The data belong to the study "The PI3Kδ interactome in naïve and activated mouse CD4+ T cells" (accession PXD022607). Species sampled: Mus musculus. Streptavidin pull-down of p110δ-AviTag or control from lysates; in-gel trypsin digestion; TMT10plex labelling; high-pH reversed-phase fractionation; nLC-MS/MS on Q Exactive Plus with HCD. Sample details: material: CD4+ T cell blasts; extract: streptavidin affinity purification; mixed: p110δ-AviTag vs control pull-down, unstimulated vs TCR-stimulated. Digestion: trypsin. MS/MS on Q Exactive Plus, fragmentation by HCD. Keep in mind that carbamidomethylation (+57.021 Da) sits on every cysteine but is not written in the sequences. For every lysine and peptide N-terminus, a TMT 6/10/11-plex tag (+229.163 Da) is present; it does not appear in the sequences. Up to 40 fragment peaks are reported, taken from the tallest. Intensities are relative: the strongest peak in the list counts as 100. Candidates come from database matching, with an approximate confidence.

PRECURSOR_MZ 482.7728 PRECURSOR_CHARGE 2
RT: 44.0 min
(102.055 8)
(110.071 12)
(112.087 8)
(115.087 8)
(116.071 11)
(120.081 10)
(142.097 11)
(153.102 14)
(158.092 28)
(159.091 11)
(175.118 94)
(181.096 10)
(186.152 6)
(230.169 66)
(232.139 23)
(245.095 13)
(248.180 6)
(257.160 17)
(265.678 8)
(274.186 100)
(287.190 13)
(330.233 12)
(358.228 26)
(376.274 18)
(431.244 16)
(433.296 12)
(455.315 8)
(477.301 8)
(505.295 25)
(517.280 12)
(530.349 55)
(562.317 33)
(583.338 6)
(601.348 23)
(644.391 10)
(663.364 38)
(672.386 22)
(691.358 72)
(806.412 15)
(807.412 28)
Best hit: GAFGEVR
Reliability: 99%
PTMs: only the fixed ones
Elemental formula: C40[13C]4H70N11[15N]O12
Calculated monoisotopic mass: 963.5341 Da
Error: -3.1 ppm
Cleavages seen: 6 of 6
Marked peaks:
(102.055 8) = E immonium
(110.071 12) = unassigned
(112.087 8) = R-NH3 immonium
(115.087 8) = unassigned
(116.071 11) = unassigned
(120.081 10) = F immonium
(142.097 11) = unassigned
(153.102 14) = unassigned
(158.092 28) = y1-NH3
(159.091 11) = unassigned
(175.118 94) = y1
(181.096 10) = unassigned
(186.152 6) = unassigned
(230.169 66) = intact tag
(232.139 23) = unassigned
(245.095 13) = unassigned
(248.180 6) = unassigned
(257.160 17) = y2-NH3
(265.678 8) = unassigned
(274.186 100) = y2
(287.190 13) = b1
(330.233 12) = a2
(358.228 26) = b2
(376.274 18) = unassigned
(431.244 16) = unassigned
(433.296 12) = unassigned
(455.315 8) = unassigned
(477.301 8) = a3
(505.295 25) = b3
(517.280 12) = unassigned
(530.349 55) = unassigned
(562.317 33) = b4
(583.338 6) = unassigned
(601.348 23) = unassigned
(644.391 10) = unassigned
(663.364 38) = a5
(672.386 22) = unassigned
(691.358 72) = b5
(806.412 15) = unassigned
(807.412 28) = unassigned